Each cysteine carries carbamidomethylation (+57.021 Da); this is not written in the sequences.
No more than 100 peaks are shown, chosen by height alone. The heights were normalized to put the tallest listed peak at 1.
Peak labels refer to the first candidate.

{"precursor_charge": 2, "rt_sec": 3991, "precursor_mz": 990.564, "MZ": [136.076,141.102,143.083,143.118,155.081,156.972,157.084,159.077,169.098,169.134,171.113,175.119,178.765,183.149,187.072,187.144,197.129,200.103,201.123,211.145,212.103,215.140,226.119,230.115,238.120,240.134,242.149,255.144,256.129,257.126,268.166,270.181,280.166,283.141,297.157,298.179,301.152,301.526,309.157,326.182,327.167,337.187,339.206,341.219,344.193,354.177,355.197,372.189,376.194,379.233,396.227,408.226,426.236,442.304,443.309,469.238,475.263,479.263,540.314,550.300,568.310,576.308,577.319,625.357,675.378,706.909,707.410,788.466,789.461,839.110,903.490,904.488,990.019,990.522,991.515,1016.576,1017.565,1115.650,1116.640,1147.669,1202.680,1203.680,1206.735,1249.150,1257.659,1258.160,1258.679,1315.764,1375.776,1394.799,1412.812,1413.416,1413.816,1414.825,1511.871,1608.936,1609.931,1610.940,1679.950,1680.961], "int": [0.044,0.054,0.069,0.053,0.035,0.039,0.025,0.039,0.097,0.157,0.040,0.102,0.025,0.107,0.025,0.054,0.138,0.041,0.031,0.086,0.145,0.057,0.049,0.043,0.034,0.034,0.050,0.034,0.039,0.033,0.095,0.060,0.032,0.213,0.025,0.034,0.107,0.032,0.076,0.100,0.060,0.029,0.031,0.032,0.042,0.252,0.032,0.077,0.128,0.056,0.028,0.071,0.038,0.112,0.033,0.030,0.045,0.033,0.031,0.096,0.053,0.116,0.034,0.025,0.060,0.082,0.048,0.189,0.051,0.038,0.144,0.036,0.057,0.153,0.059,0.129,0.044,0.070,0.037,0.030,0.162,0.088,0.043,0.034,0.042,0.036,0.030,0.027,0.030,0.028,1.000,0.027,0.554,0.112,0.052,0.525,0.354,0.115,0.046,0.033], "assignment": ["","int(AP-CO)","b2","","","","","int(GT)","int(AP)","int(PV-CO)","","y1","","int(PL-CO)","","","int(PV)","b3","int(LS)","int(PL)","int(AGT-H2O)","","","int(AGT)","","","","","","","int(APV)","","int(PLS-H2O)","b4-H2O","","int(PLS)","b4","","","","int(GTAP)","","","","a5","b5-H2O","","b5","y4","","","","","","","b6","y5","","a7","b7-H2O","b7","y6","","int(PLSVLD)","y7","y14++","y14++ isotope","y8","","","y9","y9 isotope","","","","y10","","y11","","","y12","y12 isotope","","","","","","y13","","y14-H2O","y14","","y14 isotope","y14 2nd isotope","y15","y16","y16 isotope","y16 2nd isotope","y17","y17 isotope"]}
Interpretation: AAGTAPVPLSVLDLVTVGSGR - firm, 99%
PTMs: none
Molecular formula: C87H150N24O28
Intensity explained: 74%
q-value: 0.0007
From protein: LLM class flavin-dependent oxidoreductase (OGH68_12825, A0ABY6I935)
Peptide ends: one end was not made by the enzyme

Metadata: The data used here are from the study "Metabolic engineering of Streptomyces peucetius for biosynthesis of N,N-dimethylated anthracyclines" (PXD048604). Sample species: Streptomyces peucetius subsp. caesius. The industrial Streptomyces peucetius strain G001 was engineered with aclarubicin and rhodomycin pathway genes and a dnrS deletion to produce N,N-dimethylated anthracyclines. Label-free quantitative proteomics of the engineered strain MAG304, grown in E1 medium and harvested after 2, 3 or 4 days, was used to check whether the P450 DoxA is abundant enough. Digested with trypsin. Fragmentation: HCD; instrument: Q Exactive HF.